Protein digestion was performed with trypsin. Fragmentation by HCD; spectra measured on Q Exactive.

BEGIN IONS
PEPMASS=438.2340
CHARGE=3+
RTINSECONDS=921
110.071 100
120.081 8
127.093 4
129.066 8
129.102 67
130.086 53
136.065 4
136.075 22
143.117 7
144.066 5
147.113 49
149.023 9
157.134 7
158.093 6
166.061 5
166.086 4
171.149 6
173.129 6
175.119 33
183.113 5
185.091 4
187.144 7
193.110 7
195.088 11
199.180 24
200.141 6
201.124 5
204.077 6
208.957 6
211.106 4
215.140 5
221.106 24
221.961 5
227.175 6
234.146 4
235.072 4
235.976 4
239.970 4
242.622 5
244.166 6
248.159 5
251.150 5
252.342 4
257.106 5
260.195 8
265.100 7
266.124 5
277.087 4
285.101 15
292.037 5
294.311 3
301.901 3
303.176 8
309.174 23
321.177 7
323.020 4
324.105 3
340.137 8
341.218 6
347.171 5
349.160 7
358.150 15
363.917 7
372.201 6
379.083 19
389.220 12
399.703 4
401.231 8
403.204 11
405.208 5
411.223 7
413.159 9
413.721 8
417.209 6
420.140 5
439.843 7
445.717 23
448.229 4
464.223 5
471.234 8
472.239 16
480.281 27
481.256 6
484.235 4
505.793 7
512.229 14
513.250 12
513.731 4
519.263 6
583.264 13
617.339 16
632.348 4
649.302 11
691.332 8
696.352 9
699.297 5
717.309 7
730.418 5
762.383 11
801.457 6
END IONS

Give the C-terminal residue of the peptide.
K, lysine.

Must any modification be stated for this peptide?
Yes: oxidation on M1.

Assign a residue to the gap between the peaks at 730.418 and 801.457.
Taking the difference yields 71.039, in agreement with alanine (A), residue mass 71.037.

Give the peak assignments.
147.113: y1 +K
260.195: y2 +I
480.281: y4 +GY
617.339: y5 +H
309.174: y5^2+
730.418: y6 +L
801.457: y7 +A
401.231: y7^2+
389.220: y10^3+ +HQV
285.101: b2 +M(+15.99)H
413.159: b3 +Q
512.229: b4 +V
583.264: b5 +A
696.352: b6 +L
417.209: b7^2+ +H
445.717: b8^2+ +G
129.102: y1-18
130.086: y1-17
349.160: b3-64
448.229: b4-64
519.263: b5-64
632.348: b6-64
257.106: a2
484.235: a4
358.150: internal HGY
471.234: internal LHGY
110.071: immonium H
136.075: immonium Y

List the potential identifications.
#1 M(+15.99)HQVALHGYIK (99%)